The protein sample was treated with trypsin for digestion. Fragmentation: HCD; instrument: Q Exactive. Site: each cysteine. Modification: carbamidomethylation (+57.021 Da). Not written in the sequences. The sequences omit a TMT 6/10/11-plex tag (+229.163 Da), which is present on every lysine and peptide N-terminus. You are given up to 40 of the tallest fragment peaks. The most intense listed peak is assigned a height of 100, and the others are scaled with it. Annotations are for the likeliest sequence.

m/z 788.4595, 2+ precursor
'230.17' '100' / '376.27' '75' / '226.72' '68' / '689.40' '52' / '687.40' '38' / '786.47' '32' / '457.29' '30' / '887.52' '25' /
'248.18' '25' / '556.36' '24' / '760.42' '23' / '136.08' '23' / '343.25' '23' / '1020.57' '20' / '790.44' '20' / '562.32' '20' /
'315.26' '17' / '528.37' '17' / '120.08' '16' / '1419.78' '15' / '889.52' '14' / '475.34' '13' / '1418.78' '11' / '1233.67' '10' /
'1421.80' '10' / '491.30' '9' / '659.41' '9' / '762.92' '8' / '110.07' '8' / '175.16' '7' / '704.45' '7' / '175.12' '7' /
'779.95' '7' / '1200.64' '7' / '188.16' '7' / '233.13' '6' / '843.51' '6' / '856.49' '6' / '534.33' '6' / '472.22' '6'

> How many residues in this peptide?
Peptide length = 10 residues.

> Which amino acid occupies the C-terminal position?
Lysine, symbol K.

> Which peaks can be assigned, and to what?
230.17: cleaved tag, 376.27: y(1), 689.40: y(4), 687.40: b(4), 786.47: b(5), 457.29: b(2), 887.52: b(6), 556.36: b(3), 343.25: b(1), 1020.57: y(7), 790.44: y(5), 315.26: a(1), 528.37: a(3), 889.52: y(6), 1233.67: y(9), 491.30: y(2), 659.41: a(4), 779.95: p-NH3++, 1200.64: b(9)

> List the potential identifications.
LNVMVTPTDK, probability 99%

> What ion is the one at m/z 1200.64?
Identity of m/z 1200.64: b(9) - the first 9 residues (LNVMVTPTD), charge 1+.

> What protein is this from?
Oxygen-evolving enhancer protein 2-1, chloroplastic (PSBP1, Q42029), residues 136 to 145.